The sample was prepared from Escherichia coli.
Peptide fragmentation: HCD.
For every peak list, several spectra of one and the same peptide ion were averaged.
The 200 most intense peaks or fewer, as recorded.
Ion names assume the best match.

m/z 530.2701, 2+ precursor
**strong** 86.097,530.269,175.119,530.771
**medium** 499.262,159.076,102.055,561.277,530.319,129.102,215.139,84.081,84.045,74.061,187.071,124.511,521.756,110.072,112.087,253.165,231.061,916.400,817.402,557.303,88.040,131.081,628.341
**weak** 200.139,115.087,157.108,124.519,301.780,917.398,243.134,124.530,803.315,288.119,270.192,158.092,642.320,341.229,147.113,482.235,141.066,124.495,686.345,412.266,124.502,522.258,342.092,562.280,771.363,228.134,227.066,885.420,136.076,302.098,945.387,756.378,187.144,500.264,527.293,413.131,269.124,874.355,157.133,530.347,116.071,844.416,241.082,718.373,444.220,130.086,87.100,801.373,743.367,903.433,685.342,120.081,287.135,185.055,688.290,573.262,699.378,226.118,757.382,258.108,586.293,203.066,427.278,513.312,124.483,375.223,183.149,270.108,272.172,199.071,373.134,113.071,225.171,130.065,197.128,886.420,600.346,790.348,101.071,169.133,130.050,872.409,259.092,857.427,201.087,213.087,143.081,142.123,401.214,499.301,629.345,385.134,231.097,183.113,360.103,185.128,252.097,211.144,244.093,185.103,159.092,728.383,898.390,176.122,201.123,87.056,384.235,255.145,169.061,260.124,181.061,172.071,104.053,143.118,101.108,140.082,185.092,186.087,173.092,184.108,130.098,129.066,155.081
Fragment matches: 175.119 = y1+ +R; 561.277 = y4+ +WAE; 790.348 = y6+ +ND; 903.433 = y7+ +L; 270.192 = b2+ +RL; 384.235 = b3+ +N; 499.262 = b4+ +D; 685.342 = b5+ +W; 756.378 = b6+ +A; 885.420 = b7+ +E; 157.108 = y1-H2O+; 158.092 = y1-NH3+; 287.135 = y2-NH3+; 253.165 = b2-NH3+; 482.235 = b4-NH3+; 728.383 = a6+; 857.427 = a7+; 521.756 = prec-NH3++; 530.269 = prec++; 84.045 = E-H2O immonium; 86.097 = L/I immonium; 87.056 = N immonium; 88.040 = D immonium; 102.055 = E immonium; 112.087 = R-NH3 immonium; 159.092 = W immonium; 87.100 = L/I immonium 13C; 176.122 = y1+ 13C; 500.264 = b4+ 13C; 522.258 = prec-NH3++ 13C; 530.771 = prec++ 13C; 562.280 = y4+ 13C; 757.382 = b6+ 13C; 886.420 = b7+ 13C
Top candidate: RLNDWAER
Match probability: 0.99
Intensity explained: 45%
Cleavages seen: 7 of 7
Protein's organism: Escherichia coli